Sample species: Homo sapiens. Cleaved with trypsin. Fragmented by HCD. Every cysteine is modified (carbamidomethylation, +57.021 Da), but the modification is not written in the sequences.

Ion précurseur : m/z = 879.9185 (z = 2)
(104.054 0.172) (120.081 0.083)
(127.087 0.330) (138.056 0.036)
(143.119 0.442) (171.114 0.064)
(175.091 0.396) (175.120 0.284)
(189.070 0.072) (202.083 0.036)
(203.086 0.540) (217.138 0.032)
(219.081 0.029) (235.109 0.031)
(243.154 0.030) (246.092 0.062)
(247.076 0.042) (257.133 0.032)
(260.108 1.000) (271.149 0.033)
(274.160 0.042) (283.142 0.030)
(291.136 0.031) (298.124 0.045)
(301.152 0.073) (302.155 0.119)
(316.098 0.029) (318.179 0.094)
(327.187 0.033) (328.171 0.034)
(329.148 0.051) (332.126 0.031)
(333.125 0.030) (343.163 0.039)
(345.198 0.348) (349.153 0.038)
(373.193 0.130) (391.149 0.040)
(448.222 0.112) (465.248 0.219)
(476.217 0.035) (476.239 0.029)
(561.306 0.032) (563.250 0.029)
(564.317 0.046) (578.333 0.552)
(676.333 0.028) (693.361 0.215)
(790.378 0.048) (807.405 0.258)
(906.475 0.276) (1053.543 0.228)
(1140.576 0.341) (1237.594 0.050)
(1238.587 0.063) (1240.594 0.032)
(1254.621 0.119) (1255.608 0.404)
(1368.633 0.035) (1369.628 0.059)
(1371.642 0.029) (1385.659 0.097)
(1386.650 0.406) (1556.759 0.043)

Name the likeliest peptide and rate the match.
1. AMGIMN(deam)SFLNDIFER - 0.90

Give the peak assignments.
260.108 (b3), 203.086 (b2), 143.119 (int GI-CO), 1386.650 (y11), 1255.608 (y10), 175.091 (a2), 345.198 (a4), 1140.576 (y9), 175.120 (y1), 906.475 (y7), 1053.543 (y8), 104.054 (imm. M), 373.193 (b4), 302.155 (int MGI), 120.081 (imm. F), 189.070 (int MG), 171.114 (int GI), 1238.587 (y10-NH3), 1369.628 (y11-NH3), 1237.594 (y10-H2O), 564.317 (y4), 1556.759 (y13), 247.076 (int MN(deam)), 343.163 (int LND), 1368.633 (y11-H2O), 235.109 (int SF), 219.081 (int MN(deam)-CO)